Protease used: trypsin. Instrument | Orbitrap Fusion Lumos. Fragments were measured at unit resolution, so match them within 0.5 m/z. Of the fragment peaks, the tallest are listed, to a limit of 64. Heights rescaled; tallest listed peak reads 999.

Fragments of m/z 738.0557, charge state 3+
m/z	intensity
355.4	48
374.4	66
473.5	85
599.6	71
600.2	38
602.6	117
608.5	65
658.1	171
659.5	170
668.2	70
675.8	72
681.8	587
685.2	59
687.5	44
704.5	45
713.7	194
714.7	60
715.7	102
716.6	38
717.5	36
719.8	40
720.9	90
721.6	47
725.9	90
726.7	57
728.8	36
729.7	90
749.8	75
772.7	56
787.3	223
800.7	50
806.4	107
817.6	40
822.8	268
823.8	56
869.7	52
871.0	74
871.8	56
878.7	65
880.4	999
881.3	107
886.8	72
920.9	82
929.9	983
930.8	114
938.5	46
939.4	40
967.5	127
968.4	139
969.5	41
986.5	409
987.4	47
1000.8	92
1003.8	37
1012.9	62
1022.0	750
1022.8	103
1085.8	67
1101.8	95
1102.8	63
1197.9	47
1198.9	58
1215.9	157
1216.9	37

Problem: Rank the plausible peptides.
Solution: AVALVDAFGHTDHYLGSILGR (confidence 0.99)

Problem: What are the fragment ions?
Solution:
b4 355.4
b12++ 599.6
y6 602.6
y18+++ 658.1
b13++ 668.2
y19+++ 681.8
y12++ 685.2
y13++ 713.7
y7 715.7
y7 isotope 716.6
b14++ 749.8
y14++ 787.3
b15++ 806.4
y15++ 822.8
y8 878.7
y16++ 880.4
y17-H2O++ 920.9
y17++ 929.9
y19++ 1022.0
b12 1197.9